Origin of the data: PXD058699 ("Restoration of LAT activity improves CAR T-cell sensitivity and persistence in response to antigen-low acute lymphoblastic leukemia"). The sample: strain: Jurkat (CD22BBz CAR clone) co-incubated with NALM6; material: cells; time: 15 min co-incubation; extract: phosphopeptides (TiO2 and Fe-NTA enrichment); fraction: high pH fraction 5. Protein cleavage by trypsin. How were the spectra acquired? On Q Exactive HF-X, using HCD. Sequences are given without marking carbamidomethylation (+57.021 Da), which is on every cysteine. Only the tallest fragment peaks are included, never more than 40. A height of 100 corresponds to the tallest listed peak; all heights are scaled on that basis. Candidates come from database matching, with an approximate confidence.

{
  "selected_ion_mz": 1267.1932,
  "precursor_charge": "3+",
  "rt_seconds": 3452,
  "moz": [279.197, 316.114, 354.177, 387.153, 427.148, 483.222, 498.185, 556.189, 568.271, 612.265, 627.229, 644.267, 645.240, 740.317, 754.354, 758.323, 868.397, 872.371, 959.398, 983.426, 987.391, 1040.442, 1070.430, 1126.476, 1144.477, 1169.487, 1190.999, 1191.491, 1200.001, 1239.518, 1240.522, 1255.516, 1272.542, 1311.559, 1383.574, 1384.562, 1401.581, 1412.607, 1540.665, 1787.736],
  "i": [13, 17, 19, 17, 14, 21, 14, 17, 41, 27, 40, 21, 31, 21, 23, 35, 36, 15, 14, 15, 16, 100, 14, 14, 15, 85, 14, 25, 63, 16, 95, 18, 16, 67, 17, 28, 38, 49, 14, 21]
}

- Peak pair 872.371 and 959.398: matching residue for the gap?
  Difference 87.027, in line with serine (S) (residue mass 87.032).

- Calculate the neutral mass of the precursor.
  It comes to 3798.558 Da, via (m/z − 1.00728) × 3.

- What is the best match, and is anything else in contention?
  EEGEEAINSGQQEPQQEESCQTAAEGDNWCEQK(+4)
Conf.: very high

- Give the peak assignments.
  1040.442 = y(8); 1240.522 = y(10); 1169.487 = y(9); 1311.559 = y(11); 1200.001 = y(20) 2+; 1412.607 = y(12); 568.271 = y(4); 627.229 = b(6)-H2O; 1401.581 = b(13); 868.397 = y(6); 758.323 = b(7); 645.240 = b(6); 1384.562 = b(13)-NH3; 612.265 = internal-PQQEE; 1191.491 = y(20)-NH3 2+; 754.354 = y(5); 483.222 = internal-QQEP; 1787.736 = y(15); 740.317 = b(7)-H2O; 354.177 = internal-PQQ; 1255.516 = b(12)-NH3; 1383.574 = b(13)-H2O; 387.153 = internal-QEE; 556.189 = b(5)-H2O; 316.114 = b(3); 1272.542 = b(12); 1144.477 = b(11); 983.426 = y(7); 872.371 = b(8); 427.148 = b(4)-H2O; 1190.999 = y(20)-H2O 2+; 959.398 = b(9); 1540.665 = y(13); 1126.476 = b(11)-H2O; 279.197 = y(2)

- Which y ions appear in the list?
  y2, y4, y5, y6, y7, y8, y9, y10, y11, y12, y13, y15 and y20.

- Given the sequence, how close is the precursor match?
  Calculated m/z 1267.1883 implies an error of +3.8 ppm.

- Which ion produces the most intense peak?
  At m/z 1040.442: y(8), corresponding to the last 8 residues (GDNWCEQK), charge 1+.

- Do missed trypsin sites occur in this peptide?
  Count: 0.